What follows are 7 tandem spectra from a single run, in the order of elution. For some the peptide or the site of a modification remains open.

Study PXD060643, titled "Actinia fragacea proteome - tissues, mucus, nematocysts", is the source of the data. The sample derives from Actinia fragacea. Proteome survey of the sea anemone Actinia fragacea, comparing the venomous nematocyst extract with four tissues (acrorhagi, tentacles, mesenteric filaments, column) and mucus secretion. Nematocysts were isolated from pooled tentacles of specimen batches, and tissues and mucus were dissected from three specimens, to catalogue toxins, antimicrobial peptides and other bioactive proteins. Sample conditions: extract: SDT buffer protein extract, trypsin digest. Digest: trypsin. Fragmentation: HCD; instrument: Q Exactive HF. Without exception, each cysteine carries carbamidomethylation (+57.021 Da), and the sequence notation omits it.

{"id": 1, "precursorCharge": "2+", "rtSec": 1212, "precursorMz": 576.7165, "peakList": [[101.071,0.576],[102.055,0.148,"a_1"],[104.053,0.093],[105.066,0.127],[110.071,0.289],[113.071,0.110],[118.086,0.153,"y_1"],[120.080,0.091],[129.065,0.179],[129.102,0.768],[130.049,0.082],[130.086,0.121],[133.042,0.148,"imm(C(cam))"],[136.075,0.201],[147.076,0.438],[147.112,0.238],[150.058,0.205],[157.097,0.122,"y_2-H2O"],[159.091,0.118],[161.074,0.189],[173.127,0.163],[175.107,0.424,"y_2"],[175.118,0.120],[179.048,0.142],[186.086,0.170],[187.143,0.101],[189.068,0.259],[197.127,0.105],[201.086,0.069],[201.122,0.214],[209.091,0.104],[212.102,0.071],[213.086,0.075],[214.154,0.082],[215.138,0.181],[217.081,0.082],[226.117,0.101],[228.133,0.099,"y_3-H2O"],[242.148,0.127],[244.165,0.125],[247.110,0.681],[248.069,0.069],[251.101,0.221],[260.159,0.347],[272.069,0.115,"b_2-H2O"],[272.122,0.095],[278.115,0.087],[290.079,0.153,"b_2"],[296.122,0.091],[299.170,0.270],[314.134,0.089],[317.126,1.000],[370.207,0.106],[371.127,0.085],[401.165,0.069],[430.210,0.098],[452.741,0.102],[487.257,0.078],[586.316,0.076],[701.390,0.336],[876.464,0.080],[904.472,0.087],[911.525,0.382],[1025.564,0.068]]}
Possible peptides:
  ECPSESCGAGV, probability 60%
Neutral mass: 1151.418 Da

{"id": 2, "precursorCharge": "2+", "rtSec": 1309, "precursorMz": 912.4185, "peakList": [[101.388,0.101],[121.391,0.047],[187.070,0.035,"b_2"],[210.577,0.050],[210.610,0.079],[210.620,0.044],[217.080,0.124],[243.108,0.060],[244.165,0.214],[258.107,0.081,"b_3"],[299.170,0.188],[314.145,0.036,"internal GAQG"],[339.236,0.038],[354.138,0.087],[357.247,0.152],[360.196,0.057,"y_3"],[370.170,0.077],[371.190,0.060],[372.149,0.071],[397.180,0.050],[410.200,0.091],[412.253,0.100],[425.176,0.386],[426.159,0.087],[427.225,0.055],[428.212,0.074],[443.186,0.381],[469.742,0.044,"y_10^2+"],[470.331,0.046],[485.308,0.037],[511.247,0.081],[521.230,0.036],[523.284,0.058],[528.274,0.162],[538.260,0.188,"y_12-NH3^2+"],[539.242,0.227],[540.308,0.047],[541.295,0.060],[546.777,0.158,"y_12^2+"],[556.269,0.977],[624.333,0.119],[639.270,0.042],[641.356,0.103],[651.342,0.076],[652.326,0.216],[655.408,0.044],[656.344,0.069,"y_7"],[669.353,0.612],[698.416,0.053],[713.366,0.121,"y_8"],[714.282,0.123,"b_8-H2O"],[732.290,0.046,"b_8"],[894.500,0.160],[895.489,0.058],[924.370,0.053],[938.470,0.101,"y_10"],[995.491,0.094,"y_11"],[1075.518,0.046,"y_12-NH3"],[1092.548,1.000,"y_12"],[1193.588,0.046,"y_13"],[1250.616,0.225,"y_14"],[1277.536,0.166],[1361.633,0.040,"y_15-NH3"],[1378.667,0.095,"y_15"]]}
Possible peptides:
  GEAGMQGTPGPQGPAGAQGR, probability 99%
Theoretical neutral mass: 1822.8380 Da | Bonds covered: 11 of 19 | Neutral mass: 1822.822 Da

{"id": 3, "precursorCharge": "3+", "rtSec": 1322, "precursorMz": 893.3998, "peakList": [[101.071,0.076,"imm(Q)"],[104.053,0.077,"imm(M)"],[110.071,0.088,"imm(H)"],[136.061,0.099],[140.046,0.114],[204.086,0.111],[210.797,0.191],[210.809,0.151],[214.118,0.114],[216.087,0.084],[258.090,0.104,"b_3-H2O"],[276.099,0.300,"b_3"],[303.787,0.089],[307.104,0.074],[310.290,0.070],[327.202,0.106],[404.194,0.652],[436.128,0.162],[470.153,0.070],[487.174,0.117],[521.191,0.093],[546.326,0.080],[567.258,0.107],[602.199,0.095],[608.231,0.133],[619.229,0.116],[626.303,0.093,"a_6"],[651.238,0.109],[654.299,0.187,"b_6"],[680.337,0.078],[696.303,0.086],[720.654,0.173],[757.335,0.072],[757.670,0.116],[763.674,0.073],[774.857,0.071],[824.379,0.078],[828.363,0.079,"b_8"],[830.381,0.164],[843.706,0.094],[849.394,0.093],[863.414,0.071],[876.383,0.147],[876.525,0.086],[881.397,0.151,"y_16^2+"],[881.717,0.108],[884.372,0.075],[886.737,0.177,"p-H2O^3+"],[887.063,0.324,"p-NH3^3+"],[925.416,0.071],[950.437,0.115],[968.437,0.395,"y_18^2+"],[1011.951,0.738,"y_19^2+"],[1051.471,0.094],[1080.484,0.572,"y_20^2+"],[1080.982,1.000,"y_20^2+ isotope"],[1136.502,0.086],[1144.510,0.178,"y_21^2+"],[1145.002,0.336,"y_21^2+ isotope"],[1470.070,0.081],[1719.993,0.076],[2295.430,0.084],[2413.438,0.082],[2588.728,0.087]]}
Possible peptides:
  MGSLQHSSSSQRPGQGENLAMTCGR via the M+2 peak, probability 90%
Theoretical neutral mass: 2675.1963 Da | Bonds covered: 7 of 24 | Neutral mass: 2677.178 Da (M+2 peak)

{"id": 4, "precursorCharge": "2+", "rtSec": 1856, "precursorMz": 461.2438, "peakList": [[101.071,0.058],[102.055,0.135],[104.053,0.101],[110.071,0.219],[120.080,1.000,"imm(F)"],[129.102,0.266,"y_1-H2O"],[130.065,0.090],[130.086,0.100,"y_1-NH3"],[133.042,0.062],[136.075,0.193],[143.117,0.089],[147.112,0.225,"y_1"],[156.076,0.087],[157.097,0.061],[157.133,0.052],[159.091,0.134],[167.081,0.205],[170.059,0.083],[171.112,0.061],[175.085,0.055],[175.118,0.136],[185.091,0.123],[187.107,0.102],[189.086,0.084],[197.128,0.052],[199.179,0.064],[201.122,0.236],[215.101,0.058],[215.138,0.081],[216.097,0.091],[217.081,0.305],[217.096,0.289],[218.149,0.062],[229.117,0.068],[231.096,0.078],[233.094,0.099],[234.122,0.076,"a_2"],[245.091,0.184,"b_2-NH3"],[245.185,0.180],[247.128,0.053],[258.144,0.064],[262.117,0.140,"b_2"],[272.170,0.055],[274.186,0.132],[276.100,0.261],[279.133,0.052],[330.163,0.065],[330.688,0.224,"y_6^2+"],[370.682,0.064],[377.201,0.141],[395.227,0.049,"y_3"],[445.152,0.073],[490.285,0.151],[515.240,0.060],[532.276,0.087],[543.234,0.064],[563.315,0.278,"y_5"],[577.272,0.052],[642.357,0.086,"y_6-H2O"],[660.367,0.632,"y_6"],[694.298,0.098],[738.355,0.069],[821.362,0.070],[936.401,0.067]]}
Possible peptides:
  FNPPATFK, probability 95%
Theoretical neutral mass: 920.4756 Da | Bonds covered: 4 of 7 | Neutral mass: 920.473 Da

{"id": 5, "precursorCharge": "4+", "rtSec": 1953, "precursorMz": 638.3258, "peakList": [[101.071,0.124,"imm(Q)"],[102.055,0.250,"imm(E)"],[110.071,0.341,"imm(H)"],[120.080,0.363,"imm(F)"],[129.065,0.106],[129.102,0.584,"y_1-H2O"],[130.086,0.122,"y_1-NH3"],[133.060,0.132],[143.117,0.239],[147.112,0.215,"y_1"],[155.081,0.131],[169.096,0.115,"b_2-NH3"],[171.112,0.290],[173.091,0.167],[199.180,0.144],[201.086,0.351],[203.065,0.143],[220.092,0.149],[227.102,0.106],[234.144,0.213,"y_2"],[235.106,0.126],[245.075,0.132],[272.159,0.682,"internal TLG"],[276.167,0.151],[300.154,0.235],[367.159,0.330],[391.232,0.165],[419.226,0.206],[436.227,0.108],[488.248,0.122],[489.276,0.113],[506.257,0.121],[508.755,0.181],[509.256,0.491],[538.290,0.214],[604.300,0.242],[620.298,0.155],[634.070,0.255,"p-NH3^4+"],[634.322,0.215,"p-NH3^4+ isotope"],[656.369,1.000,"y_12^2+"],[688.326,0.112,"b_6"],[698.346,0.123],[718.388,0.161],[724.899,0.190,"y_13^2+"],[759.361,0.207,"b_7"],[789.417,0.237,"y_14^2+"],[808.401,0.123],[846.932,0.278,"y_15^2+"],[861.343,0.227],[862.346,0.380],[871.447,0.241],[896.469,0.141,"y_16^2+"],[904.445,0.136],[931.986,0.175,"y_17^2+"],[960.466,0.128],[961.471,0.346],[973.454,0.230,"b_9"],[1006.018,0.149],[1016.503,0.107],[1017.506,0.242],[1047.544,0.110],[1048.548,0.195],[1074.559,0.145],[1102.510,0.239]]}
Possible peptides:
  KGPEEFAVDEHPRPQSTLGQLSK, probability 40%
Neutral mass: 2549.274 Da

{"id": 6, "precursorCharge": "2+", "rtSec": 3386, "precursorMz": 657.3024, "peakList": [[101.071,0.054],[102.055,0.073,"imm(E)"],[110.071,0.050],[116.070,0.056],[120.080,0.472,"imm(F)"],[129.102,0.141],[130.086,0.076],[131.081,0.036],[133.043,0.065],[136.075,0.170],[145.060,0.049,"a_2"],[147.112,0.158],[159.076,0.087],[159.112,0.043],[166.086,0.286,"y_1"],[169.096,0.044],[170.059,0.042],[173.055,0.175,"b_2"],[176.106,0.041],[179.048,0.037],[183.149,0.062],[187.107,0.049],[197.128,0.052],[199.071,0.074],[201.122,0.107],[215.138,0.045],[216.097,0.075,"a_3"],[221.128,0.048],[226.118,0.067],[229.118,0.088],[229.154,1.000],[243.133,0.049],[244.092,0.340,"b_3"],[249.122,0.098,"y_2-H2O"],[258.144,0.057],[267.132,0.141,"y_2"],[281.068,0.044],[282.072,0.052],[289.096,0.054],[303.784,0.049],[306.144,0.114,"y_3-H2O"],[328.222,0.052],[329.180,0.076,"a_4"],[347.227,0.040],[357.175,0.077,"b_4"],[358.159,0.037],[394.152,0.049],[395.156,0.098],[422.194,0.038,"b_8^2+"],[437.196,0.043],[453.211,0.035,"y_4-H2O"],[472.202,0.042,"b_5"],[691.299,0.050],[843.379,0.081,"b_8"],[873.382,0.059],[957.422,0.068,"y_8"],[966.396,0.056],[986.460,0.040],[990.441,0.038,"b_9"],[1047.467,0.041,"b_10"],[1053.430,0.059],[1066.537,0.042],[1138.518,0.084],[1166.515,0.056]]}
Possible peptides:
  DGALDKNEFGTF, probability 99%
Theoretical neutral mass: 1312.5935 Da | Bonds covered: 8 of 11 | Neutral mass: 1312.590 Da

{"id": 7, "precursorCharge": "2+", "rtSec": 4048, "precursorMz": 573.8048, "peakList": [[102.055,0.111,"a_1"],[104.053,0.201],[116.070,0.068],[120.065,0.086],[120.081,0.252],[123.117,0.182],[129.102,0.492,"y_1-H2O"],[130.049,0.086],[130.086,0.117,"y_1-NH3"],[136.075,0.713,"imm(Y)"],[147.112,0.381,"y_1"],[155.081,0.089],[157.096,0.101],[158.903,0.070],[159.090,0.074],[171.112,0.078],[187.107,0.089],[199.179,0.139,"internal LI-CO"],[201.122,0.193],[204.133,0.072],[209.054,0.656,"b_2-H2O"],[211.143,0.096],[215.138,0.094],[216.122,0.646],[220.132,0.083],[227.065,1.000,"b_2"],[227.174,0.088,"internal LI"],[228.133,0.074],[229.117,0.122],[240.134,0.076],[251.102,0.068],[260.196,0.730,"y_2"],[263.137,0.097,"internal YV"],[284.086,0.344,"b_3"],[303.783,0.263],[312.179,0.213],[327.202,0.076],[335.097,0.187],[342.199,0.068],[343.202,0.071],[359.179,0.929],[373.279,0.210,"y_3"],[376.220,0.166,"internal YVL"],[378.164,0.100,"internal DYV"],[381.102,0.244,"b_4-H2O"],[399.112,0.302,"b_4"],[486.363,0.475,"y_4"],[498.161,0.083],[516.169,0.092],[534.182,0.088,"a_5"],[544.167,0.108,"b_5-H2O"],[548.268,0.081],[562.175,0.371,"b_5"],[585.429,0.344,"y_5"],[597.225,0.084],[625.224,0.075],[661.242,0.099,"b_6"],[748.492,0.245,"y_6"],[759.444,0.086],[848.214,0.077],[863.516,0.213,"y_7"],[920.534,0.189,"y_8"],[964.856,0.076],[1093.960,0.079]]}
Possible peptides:
  EN[Ammonia-loss]GDYVLILK, probability 75%
Neutral mass: 1145.595 Da